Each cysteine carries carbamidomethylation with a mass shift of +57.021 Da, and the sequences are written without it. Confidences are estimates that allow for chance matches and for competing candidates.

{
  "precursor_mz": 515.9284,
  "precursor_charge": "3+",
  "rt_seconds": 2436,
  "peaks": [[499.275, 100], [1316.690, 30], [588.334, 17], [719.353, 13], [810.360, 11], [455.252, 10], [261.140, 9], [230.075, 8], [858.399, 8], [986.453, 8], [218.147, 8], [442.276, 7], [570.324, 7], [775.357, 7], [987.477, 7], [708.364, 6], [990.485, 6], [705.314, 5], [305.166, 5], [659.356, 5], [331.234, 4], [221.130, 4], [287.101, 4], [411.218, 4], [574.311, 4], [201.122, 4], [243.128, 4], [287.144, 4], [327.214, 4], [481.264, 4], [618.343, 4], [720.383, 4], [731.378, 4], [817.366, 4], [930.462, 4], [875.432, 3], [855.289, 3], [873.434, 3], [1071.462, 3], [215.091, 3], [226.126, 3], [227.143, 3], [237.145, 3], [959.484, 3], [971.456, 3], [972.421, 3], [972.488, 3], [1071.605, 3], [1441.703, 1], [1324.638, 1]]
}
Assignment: DNGIRPSSMEQLAK
Probability: 90%
Modifications: none; Chemical formula: C63H108N20O23S; Calculated monoisotopic mass: 1544.7617 Da; Explained intensity: 29%; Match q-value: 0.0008
Ions assigned:
| m/z | ion |
|---|---|
| 218.147 | y2 |
| 331.234 | y3 |
| 588.334 | y5 |
| 990.485 | y9 |
| 1316.690 | y12 |
| 230.075 | b2 |
| 287.101 | b3 |
| 201.122 | y2-NH3 |
| 570.324 | y5-H2O |
| 875.432 | y8-H2O |
| 972.488 | y9-H2O |
| 810.360 | b8-NH3 |
| 327.214 | GIR internal |

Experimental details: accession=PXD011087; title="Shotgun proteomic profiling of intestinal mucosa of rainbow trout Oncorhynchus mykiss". This one is from Oncorhynchus mykiss. Recorded for this sample: material: posterior intestinal mucosa; treatment: Yersinia ruckeri biotype 1 (CSF007-82) bath exposure; time: 3 days post exposure; extract: FASP tryptic digest. Digested with trypsin. The experiment used TripleTOF 5600 as its mass spectrometer.